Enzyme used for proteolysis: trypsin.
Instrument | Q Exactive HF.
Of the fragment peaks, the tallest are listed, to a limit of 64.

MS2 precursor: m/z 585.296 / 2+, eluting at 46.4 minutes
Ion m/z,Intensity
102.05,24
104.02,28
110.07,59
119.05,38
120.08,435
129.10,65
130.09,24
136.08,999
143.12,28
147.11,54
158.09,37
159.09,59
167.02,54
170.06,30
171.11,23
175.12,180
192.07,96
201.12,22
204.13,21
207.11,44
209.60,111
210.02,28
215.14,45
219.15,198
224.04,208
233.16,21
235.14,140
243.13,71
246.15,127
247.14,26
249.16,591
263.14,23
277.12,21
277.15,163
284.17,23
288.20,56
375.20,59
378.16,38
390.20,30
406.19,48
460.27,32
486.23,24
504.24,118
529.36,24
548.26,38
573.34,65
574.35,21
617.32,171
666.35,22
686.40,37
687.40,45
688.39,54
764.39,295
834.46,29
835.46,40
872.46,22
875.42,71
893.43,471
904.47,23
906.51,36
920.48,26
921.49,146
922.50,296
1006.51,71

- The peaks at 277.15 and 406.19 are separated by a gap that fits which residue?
  The gap comes to 129.04. The residue that fits is glutamate (E), residue mass 129.04.

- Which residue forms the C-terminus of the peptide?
  It is arginine (R).

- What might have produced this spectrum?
  YLEFLEEAR (99%)

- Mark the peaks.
  175.12 y1 | 246.15 y2 | 375.20 y3 | 504.24 y4 | 617.32 y5 | 764.39 y6 | 893.43 y7 | 1006.51 y8 | 277.15 b2 | 406.19 b3 | 666.35 b5 | 158.09 y1-NH3 | 486.23 y4-H2O | 875.42 y7-H2O | 249.16 a2 | 215.14 int(LE-CO) | 243.13 int(LE) | 390.20 int(LEF) | 102.05 imm. E | 120.08 imm. F | 136.08 imm. Y

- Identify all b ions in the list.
  b2, b3 and b5.

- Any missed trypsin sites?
  No, none.

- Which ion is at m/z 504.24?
  The peak at m/z 504.24 is assigned to y4, which represents the last 4 residues (EEAR), charge 1+.